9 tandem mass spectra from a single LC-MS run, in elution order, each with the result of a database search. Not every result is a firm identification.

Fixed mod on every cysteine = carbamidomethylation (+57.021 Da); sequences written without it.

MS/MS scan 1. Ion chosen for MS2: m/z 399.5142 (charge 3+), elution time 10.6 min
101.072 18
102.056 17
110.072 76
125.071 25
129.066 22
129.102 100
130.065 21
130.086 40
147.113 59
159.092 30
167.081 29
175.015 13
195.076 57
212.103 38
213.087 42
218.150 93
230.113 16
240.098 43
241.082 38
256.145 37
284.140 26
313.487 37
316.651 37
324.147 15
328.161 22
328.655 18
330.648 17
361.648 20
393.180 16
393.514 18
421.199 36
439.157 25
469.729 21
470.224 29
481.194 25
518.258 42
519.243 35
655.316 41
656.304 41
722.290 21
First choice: QEPWHGEN(deam)AK (low) / Q(deam)EPWHGENAK (low) / QEPWHGENAK selected as M+1 (very low)
Ion assignments (first sequence):
  101.072 a1
  102.056 imm(E)
  110.072 imm(H)
  129.102 y1-H2O
  130.086 y1-NH3
  147.113 y1
  159.092 imm(W)
  218.150 y2
  230.113 a2
  240.098 b2-H2O
  241.082 b2-NH3
  256.145 internal PW-CO
  284.140 internal PW
  324.147 internal WH
  328.655 y6++
  330.648 b5-H2O++
  393.514 parent-H2O+++
  421.199 internal PWH
  439.157 internal HGEN(deam)
  470.224 y8++
  481.194 b8-H2O++
  519.243 y5
  656.304 y6
  722.290 internal PWHGEN(deam)

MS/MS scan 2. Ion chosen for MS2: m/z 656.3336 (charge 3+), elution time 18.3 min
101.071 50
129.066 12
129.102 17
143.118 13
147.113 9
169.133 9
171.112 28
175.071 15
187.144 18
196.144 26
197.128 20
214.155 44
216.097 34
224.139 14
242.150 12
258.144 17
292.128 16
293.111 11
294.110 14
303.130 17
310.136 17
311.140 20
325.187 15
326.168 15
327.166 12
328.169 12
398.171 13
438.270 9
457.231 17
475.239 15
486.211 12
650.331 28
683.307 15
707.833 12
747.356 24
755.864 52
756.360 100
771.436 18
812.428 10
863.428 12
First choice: QITIPSQ(deam)EQEHSQKANK (low) / QITIPSQEQ(deam)EHSQKANK (low) / QITIPSQEQEHSQKAN(deam)K (very low)
Too few site-determining ions to place the modification firmly.
Ion assignments (first sequence):
  101.071 a1
  129.102 y1-H2O
  147.113 y1
  214.155 a2
  216.097 internal SQ
  224.139 b2-H2O
  242.150 b2
  325.187 b3-H2O
  326.168 b3-NH3
  438.270 b4-H2O
  650.331 parent-H2O+++
  707.833 y12++
  747.356 y13-H2O++
  756.360 y13++
  812.428 y7
  863.428 y15++

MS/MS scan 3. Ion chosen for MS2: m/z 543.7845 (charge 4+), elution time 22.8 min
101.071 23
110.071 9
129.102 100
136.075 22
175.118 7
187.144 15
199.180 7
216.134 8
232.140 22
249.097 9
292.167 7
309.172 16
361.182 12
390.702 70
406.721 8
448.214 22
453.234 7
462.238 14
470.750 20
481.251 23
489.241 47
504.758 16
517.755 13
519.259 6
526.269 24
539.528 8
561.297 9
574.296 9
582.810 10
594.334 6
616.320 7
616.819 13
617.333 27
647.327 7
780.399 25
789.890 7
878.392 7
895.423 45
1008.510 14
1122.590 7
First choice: SKQHLGGSQQLLN(deam)YKQEGR (very high)
Ion assignments:
  101.071 imm(Q)
  110.071 imm(H)
  136.075 imm(Y)
  175.118 y1
  216.134 b2
  232.140 y2
  292.167 internal YK
  309.172 y5++
  361.182 y3
  390.702 y6++
  448.214 y7++
  453.234 b9-H2O++
  462.238 b9++
  481.251 b4
  489.241 y4
  504.758 y8++
  517.755 b10-NH3++
  526.269 b10++
  539.528 parent-NH3++++
  561.297 y9++
  574.296 b11-NH3++
  582.810 b11++
  594.334 b5
  616.320 y10-H2O++
  616.819 y10-NH3++
  617.333 y5
  780.399 y6
  789.890 y14++
  878.392 y7-NH3
  895.423 y7
  1008.510 y8

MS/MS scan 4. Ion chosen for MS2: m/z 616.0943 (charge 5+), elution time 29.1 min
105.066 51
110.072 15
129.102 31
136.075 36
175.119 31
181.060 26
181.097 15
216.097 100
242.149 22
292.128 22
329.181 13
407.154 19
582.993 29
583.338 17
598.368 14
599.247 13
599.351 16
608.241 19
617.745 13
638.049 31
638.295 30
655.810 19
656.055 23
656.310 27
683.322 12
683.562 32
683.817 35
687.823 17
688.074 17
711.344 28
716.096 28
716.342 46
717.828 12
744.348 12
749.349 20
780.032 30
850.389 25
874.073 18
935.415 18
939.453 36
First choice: SQIQAPN(deam)PKQEPWHGENAKGESGQSTNR (very low) / SQIQAPNPKQ(deam)EPWHGENAKGESGQSTNR (very low) / SQIQ(deam)APNPKQEPWHGENAKGESGQSTNR (very low) / SQIQAPNPKQEPWHGEN(deam)AKGESGQSTNR (very low)
Too few site-determining ions to place the modification firmly.
Ion assignments (first sequence):
  110.072 imm(H)
  175.119 y1
  216.097 b2
  329.181 b3
  717.828 y14++
  749.349 y7
  850.389 y23+++
  874.073 y24+++
  935.415 y9

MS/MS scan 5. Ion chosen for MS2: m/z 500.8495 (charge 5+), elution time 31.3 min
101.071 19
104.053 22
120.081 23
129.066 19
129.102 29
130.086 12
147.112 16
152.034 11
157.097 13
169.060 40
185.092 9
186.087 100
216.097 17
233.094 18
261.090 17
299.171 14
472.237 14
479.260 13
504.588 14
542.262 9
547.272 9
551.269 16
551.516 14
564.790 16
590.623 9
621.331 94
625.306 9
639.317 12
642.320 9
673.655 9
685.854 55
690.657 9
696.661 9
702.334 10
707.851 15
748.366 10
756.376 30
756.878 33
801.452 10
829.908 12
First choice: GQLPSGSSQFPHGQKGQHYFGQK (very high)
Ion assignments:
  101.071 imm(Q)
  120.081 imm(F)
  129.102 y1-H2O
  130.086 y1-NH3
  147.112 y1
  157.097 internal PS-CO
  169.060 b2-NH3
  185.092 internal PS
  186.087 b2
  216.097 internal SQ
  299.171 b3
  472.237 y12+++
  479.260 y4
  504.588 y13+++
  625.306 y16+++
  639.317 y11++
  642.320 y5
  702.334 y19+++
  707.851 y12++
  756.376 y13++
  756.878 y13++ M+1
  829.908 y14++

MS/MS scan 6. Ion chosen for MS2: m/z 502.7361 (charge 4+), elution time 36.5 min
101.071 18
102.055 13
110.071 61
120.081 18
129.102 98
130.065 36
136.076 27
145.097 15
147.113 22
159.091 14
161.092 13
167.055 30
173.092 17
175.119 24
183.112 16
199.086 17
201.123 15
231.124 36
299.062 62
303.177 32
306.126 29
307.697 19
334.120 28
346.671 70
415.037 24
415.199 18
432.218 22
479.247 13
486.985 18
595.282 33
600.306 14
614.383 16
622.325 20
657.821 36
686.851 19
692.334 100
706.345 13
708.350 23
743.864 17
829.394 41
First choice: M(ox)WSTATDLEKHPYEQR (very high)
Ion assignments:
  101.071 imm(Q)
  102.055 imm(E)
  110.071 imm(H)
  136.076 imm(Y)
  145.097 internal TA-CO
  159.091 imm(W)
  173.092 internal TA
  175.119 y1
  303.177 y2
  306.126 a2
  334.120 b2
  346.671 y5++
  415.199 y6++
  432.218 y3
  479.247 y7++
  595.282 y4
  600.306 y9++
  657.821 y10++
  692.334 y5
  708.350 y11++
  743.864 y12++
  829.394 y6

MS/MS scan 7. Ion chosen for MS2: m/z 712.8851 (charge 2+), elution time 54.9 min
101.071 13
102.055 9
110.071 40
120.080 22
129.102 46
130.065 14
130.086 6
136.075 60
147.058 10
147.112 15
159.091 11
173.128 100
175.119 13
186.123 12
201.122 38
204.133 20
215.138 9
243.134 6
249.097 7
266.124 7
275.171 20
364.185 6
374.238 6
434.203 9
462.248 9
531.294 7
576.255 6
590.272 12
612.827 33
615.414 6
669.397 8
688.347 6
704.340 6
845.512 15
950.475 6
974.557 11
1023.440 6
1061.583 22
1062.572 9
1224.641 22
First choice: SIYSQ(deam)TEKLVAGK (very high)
Ion assignments:
  102.055 imm(E)
  129.102 y1-H2O
  130.086 y1-NH3
  136.075 imm(Y)
  147.112 y1
  173.128 a2
  186.123 y2-H2O
  201.122 b2
  204.133 y2
  275.171 y3
  364.185 b3
  374.238 y4
  531.294 y10++
  612.827 y11++
  615.414 y6
  845.512 y8
  974.557 y9
  1061.583 y10
  1224.641 y11

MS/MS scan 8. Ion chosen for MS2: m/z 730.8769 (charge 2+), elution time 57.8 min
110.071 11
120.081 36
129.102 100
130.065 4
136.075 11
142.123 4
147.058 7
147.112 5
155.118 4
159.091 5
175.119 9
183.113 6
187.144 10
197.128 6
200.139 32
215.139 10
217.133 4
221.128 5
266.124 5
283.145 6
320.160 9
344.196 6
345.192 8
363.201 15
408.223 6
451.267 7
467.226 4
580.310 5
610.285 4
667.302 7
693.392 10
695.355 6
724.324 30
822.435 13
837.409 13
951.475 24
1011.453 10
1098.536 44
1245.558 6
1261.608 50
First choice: AKYFEELELYR (very high)
Ion assignments:
  120.081 imm(F)
  136.075 imm(Y)
  175.119 y1
  183.113 b2-NH3
  200.139 b2
  320.160 b5++
  345.192 b3-H2O
  363.201 b3
  451.267 y3
  580.310 y4
  693.392 y5
  695.355 y10++
  822.435 y6
  951.475 y7
  1098.536 y8
  1261.608 y9

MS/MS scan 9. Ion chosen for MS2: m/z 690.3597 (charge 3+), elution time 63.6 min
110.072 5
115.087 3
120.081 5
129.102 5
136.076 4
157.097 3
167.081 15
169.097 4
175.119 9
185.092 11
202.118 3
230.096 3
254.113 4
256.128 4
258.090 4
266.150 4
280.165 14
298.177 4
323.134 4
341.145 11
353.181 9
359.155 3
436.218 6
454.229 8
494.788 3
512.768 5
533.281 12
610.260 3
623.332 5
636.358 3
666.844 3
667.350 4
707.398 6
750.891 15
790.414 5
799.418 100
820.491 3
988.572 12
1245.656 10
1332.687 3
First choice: SSPSLPPASPCPALAFWKR (very high)
Ion assignments:
  120.081 imm(F)
  157.097 internal SP-CO
  167.081 internal SP-H2O
  169.097 internal PA
  175.119 y1
  185.092 internal SP
  230.096 internal PC-CO
  254.113 b3-H2O
  256.128 internal PAS
  258.090 internal PC
  266.150 internal PPA
  280.165 internal PSL-H2O
  298.177 internal PSL
  341.145 b4-H2O
  353.181 internal PPAS
  359.155 b4
  454.229 b5-H2O
  494.788 y8++
  610.260 internal PPASPC
  623.332 y10++
  636.358 y4
  666.844 y11++
  667.350 y11++ M+1
  707.398 y5
  750.891 y13++
  790.414 y14-H2O++
  799.418 y14++
  988.572 y8
  1245.656 y10
  1332.687 y11

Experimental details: Sampled organism(s): Homo sapiens. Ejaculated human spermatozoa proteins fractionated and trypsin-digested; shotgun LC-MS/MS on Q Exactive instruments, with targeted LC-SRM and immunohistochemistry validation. Sample details: material: ejaculated spermatozoa. Proteolysis: trypsin. Fragmentation: HCD.